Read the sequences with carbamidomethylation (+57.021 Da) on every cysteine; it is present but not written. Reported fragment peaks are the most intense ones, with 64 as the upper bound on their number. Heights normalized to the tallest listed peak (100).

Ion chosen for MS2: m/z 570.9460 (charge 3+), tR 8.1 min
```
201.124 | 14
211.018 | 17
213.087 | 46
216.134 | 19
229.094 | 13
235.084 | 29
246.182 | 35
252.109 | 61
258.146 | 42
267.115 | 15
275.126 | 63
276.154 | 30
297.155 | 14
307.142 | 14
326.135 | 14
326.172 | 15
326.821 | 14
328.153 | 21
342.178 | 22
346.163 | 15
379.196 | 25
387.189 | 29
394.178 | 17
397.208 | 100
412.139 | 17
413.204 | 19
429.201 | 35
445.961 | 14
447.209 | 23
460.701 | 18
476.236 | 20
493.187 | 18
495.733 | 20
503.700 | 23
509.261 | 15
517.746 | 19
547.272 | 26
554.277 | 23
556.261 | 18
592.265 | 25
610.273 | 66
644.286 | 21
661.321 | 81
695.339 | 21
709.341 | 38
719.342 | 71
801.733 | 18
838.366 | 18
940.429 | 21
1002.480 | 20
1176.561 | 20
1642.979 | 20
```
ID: HHATYVNNLNAAEEK
Probability correct: 99%
PTMs: none
Calculated monoisotopic mass: 1709.8121 Da
Mass error: +2.3 ppm
Share of listed intensity explained: 43%
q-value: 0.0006
Stretches of unproven order: N7-L9, A12-E13, E14-K15
Explained peaks: y2 = 276.154; y4 = 476.236; y5 = 547.272; y6 = 661.321; y9 = 1002.480; b2 = 275.126; b3 = 346.163; b4 = 447.209; b5 = 610.273; b6 = 709.341; y2-H2O = 258.146; y3-H2O = 387.189; y6-NH3 = 644.286; b3-H2O = 328.153; b4-H2O = 429.201; b5-H2O = 592.265; b8-NH3^2+ = 460.701; internal NN = 229.094; internal NNL = 342.178

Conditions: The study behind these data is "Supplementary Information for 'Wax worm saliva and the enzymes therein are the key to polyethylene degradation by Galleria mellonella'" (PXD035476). Sample source (organism): Galleria mellonella. Recorded for this sample: material: saliva; time: larva; medium: beeswax. Digested with trypsin. Instrument = Q Exactive HF.